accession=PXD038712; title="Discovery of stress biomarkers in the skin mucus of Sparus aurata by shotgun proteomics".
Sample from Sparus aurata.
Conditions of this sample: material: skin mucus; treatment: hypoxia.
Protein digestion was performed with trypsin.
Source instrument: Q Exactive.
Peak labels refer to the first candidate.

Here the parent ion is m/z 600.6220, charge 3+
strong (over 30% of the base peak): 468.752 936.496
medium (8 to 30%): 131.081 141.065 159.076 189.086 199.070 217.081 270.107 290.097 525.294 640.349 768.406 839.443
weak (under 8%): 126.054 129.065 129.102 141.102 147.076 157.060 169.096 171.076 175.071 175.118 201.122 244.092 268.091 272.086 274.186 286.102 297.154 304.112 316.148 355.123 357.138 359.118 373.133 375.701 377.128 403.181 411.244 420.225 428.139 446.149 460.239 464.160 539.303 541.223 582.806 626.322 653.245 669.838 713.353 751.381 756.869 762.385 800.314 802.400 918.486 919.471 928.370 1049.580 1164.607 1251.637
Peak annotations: 175.118 y1, 274.186 y2, 411.244 y3, 539.303 y4, 640.349 y5, 768.406 y6, 839.443 y7, 420.225 y7++, 936.496 y8, 468.752 y8++, 1049.580 y9, 525.294 y9++, 1164.607 y10, 582.806 y10++, 1251.637 y11, 626.322 y11++, 669.838 y12++, 713.353 y13++, 756.869 y14++, 159.076 b2, 751.381 y6-NH3, 375.701 y6-H2O++, 918.486 y8-H2O, 919.471 y8-NH3, 460.239 y8-NH3++, 141.065 b2-H2O, 270.107 b3-H2O, 357.138 b4-H2O, 131.081 a2, 141.102 internal PA-CO, 147.076 internal SS-CO, 157.060 internal SS-H2O, 169.096 internal PA, 175.071 internal SS, 189.086 internal SE-CO, 199.070 internal SE-H2O, 217.081 internal SE, 272.086 internal SSD-H2O, 286.102 internal SES-H2O, 290.097 internal SSD, 297.154 internal PAQ, 304.112 internal SES, 316.148 internal SDL, 377.128 internal SSSD, 403.181 internal SSDL
Call: ASESSSSDLPAQTQHVR
Estimated confidence: 99%
Runners-up: none close
Mods: none
Monoisotopic mass: 1798.8446 Da
Error: -0.2 ppm
Protein match: Beta/gamma crystallin 'Greek key' domain-containing protein (A0A671WJC7)
Protein positions: 408-424
Neutral mass: 1798.844 Da
Stretches of unproven order: A1-S2